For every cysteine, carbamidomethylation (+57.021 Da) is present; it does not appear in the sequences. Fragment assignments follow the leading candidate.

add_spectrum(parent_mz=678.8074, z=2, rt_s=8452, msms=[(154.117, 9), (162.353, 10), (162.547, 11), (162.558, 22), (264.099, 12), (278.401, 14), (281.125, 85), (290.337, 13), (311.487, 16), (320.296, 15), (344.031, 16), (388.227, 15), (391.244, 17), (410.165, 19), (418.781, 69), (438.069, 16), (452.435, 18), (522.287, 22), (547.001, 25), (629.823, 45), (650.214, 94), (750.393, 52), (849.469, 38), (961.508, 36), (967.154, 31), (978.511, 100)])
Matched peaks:
ion	m/z
y8	978.511
b3-H3PO4	281.125
y6	750.393
precursor-H3PO4^2	629.823
y7	849.469
y4	522.287
b4-H3PO4	410.165
Best candidate: S[Phospho]PNEVVEDLFK
Reliability: 90%
Mods: phosphorylation on S1; Formula: C57H90N13O23P; Calculated mass: 1355.6010 Da; Precursor error: -0.6 ppm; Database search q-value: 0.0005; Source protein: NSFL1 cofactor p47 (LOC113094687, A0A6P6P5T9)

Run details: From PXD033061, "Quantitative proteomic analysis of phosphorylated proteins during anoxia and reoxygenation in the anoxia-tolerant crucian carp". Sample organism: Carassius carassius. Recorded for this sample: material: brain; extract: phosphopeptides (TiO2 enrichment). Proteolytic enzyme: trypsin. Recorded on Q Exactive.